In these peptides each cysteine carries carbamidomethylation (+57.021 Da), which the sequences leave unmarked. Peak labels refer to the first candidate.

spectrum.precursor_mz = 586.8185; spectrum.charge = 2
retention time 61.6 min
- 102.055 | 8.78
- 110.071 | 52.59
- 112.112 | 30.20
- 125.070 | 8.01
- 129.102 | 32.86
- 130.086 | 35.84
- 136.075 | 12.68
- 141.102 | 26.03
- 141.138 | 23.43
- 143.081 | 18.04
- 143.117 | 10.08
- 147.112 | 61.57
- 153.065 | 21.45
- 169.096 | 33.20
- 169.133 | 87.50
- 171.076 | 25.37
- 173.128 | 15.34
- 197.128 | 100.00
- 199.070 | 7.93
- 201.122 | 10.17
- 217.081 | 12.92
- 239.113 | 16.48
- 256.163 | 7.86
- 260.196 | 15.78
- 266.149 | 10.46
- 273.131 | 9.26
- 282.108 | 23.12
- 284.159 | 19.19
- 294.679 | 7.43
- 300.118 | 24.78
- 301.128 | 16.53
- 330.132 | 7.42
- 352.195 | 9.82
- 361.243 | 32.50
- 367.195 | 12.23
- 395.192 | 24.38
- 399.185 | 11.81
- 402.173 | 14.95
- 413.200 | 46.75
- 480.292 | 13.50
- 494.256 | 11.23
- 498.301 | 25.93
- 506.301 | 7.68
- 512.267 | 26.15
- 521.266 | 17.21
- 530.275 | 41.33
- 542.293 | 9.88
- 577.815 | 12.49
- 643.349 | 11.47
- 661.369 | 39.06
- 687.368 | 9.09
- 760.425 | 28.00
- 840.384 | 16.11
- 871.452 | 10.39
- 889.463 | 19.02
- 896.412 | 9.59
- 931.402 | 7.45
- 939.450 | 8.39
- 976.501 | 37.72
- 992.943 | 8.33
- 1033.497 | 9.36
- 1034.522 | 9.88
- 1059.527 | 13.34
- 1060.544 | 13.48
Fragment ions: none made
Likeliest peptide: no peptide assigned
Observed mass: 1171.622 Da

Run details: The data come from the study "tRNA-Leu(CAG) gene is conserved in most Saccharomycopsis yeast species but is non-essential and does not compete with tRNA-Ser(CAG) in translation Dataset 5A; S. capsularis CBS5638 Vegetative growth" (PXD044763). The biological source of the sample is Saccharomycopsis capsularis. Sample conditions: strain: CBS5638; material: cells; time: 3 days (vegetative growth); medium: YPD agar. enzyme=trypsin. Which instrument and fragmentation? Q Exactive and HCD.